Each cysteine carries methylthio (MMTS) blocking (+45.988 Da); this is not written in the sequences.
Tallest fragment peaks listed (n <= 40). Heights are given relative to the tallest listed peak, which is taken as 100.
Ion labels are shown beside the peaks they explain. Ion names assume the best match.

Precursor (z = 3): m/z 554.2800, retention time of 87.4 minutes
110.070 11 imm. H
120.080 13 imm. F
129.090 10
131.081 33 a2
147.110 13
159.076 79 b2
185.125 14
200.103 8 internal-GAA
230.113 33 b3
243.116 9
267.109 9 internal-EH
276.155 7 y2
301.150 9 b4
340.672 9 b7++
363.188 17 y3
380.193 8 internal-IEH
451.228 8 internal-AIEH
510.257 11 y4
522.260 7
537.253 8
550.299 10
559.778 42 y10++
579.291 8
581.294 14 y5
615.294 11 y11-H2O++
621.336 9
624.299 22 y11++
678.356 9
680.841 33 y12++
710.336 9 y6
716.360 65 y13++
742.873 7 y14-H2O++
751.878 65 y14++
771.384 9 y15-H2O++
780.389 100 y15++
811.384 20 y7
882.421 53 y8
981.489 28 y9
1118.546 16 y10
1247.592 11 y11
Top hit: TGAAIEHVATEAFSEK [high, 99%]
Modified residues: none | Precursor mass error: +4.7 ppm | Share of listed intensity explained: 89% | Cleavages seen: 14 of 15 | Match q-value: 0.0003 | Observed mass: 1659.818 Da

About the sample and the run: Derived from Heligmosomoides polygyrus bakeri. Sample conditions: material: excretory-secretory products; time: L4 stage (6 days post infection). The proteins underwent trypsin digestion. Instrument | LTQ Orbitrap Elite.